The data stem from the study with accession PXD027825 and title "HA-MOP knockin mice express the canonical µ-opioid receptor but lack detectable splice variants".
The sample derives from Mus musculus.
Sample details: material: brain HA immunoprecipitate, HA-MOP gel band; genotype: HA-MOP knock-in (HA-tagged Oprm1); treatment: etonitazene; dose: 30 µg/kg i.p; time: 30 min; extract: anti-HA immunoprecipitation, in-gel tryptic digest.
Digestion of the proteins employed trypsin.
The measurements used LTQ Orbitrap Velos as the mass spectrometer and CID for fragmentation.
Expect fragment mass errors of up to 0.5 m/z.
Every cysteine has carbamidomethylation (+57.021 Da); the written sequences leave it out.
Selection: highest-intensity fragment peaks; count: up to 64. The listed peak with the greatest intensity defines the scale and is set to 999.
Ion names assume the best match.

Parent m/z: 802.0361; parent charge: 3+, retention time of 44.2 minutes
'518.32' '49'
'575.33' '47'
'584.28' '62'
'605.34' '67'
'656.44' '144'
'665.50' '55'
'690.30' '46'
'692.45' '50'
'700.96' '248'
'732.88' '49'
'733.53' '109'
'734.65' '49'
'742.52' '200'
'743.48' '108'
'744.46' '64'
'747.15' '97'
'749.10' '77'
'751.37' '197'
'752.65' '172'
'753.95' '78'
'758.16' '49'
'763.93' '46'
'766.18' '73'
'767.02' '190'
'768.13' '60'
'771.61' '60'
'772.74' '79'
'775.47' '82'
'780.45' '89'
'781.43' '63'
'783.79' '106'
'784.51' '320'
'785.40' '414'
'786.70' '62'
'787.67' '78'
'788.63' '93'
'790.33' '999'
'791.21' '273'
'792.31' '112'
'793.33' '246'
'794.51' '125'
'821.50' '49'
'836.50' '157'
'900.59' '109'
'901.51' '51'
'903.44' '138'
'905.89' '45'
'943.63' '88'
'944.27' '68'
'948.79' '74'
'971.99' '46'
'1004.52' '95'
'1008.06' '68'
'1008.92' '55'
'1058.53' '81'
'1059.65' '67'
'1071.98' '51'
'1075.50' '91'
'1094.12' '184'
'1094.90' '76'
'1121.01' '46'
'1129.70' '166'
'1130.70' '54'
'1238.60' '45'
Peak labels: y5 (518.32); y6 (605.34); y8 (790.33); y9 (903.44); y10 (1004.52); y11 (1075.50); y12 (1238.60); b13^2 (700.96); b14^2 (751.37); b16^2 (836.50); b17^2 (900.59); b21^2 (1094.12); b22^2 (1129.70); b12-H2O^2 (656.44); b20^2 or y11-NH3 (1058.53); y8 iso1 (791.21)
Candidate peptides:
#1 M(ox)HSHPSASNNSYATLGQSQTAAK, 98%
Calculated mass: 2403.0873 Da
Precursor error: -0.4 ppm
Intensity explained: 41%
Bond coverage: 10 of 22
Organism: Mus musculus
Order not shown by the fragments: M1-S11, Q19-A21